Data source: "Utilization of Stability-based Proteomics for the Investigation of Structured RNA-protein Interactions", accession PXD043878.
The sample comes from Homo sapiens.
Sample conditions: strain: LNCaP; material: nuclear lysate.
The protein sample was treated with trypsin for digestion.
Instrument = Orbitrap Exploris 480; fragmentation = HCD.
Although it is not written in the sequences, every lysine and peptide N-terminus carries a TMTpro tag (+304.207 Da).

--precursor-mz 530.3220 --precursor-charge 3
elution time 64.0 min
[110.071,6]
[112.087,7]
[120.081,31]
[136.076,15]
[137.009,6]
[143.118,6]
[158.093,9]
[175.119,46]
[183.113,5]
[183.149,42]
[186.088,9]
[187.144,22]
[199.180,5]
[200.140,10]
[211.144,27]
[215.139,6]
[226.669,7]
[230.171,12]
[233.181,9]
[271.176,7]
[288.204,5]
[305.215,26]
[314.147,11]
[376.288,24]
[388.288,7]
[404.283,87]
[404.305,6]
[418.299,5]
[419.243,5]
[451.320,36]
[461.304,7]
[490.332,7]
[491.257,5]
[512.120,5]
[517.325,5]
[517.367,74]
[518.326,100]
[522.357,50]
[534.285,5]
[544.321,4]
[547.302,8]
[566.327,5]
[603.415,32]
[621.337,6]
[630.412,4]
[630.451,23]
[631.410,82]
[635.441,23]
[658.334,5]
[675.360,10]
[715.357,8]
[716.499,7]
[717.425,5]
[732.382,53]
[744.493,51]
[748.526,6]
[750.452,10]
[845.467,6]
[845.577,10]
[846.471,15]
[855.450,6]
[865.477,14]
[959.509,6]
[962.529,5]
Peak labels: 175.119 y1 +R; 288.204 y2 +L; 419.243 y3 +M; 547.302 y4 +Q; 675.360 y5 +Q; 732.382 y6 +G; 845.467 y7 +I; 959.509 y8 +N; 404.283 b1 +V; 517.367 b2 +L; 630.451 b3 +L; 744.493 b4 +N; 158.093 y1-NH3; 271.176 y2-NH3; 658.334 y5-NH3; 715.357 y6-NH3; 376.288 a1; 716.499 a4; 314.147 internal GQQ; 112.087 immonium R-NH3; 305.215 whole tag
Candidate peptides: {"VLLNIGQQMLR": "high, 99%"}
Modified residues: only the fixed ones
Elemental formula: C64[13C]7H126N18[15N]2O18S
Monoisotopic mass: 1587.9455 Da
Precursor error: -0.8 ppm
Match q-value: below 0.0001
Protein's organism: Homo sapiens
Precursor neutral mass: 1587.944 Da
Residues whose order the peaks leave open: none